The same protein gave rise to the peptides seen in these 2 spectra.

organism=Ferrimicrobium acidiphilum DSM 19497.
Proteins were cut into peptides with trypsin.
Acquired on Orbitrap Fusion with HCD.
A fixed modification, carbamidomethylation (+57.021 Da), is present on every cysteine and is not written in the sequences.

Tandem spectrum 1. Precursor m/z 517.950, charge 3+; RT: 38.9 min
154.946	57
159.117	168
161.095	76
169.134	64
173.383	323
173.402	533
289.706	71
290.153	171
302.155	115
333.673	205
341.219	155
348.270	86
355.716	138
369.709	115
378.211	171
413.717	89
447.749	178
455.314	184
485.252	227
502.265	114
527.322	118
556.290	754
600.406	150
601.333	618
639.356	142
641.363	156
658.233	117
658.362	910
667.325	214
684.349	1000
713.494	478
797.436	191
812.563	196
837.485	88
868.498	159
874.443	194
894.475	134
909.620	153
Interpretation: GVKLEMPLQAYFR - firm, 99%
Explained peaks:
m/z 378.21: b7++
m/z 447.75: y7++
m/z 485.25: y3
m/z 527.32: b5
m/z 556.29: y4
m/z 658.36: b6
m/z 667.33: y5-NH3
m/z 684.35: y5
m/z 797.44: y6
m/z 868.50: b8

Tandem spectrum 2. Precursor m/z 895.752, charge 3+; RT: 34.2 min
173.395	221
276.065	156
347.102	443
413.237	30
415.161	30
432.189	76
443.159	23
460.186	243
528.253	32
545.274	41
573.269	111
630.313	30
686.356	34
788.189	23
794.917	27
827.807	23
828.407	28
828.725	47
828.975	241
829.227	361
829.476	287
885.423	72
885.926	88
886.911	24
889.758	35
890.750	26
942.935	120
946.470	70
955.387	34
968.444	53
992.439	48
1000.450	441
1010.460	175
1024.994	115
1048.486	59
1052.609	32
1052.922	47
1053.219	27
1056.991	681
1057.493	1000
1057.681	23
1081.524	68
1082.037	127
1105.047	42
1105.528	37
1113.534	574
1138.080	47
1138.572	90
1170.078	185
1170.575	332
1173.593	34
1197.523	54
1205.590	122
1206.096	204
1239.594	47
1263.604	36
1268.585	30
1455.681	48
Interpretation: CDALLLDDNSISETKPYM(ox)EIGER - firm, 99%
Explained peaks:
m/z 276.07: b2
m/z 347.10: b3
m/z 413.24: internal DALL
m/z 432.19: a4
m/z 460.19: b4
m/z 545.27: a5
m/z 573.27: b5
m/z 686.36: b6
m/z 828.41: y14++
m/z 885.42: y15++
m/z 885.93: y15++ M+1
m/z 942.94: y16++
m/z 968.44: y17-CH4SO++
m/z 1000.45: y17++
m/z 1010.46: y8
m/z 1024.99: y18-CH4SO++
m/z 1048.49: y18-NH3++
m/z 1056.99: y18++
m/z 1057.49: y18++ M+1
m/z 1113.53: y19++
m/z 1138.08: y20-CH4SO++
m/z 1138.57: y20-CH4SO++ M+1
m/z 1170.08: y20++
m/z 1170.58: y20++ M+1
m/z 1173.59: y21-CH4SO++
m/z 1205.59: y21++
m/z 1206.10: y21++ M+1
m/z 1239.59: y10
m/z 1455.68: y12

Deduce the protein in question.
FeS cluster assembly protein SufB (sufB, A0A0D8FY05).

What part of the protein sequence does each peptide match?
GVKLEMPLQAYFR (192-204), CDALLLDDNSISETKPYMEIGER (376-398).

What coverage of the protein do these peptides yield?
Sequence coverage is 8% (36 of 466 residues).